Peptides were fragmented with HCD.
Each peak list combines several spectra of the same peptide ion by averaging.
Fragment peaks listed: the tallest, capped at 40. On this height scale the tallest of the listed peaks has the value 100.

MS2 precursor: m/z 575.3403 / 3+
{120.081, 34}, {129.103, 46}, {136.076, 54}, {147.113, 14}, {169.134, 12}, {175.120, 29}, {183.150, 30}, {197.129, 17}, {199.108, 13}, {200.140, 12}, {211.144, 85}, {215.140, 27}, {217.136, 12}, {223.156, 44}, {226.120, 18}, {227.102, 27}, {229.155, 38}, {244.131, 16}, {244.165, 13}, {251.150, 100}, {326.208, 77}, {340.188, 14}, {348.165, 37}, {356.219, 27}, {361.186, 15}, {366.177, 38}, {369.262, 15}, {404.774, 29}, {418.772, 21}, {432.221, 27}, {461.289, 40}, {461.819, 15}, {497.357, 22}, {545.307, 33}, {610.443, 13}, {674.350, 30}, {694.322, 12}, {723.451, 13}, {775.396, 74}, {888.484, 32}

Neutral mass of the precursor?
A neutral mass of 1722.999 Da follows from (m/z − 1.00728) × 3.

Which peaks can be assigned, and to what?
  175.120 y1 +R
  361.186 y3 +GE
  432.221 y4 +A
  545.307 y5 +I
  674.350 y6 +E
  775.396 y7 +T
  888.484 y8 +L
  369.262 b3 +RVL
  497.357 b4 +K
  723.451 b6 +PE
  418.772 b7(2+) +L
  120.081 b2-NH3(2+)
  340.188 internal PEL
  356.219 internal ELL

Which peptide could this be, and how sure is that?
RVLKPELLTEIAGER
P(correct): 99%

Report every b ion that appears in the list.
b3, b4, b6 and b7.

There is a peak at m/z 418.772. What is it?
The m/z 418.772 peak is b7(2+), meaning the first 7 residues (RVLKPEL), charge 2+.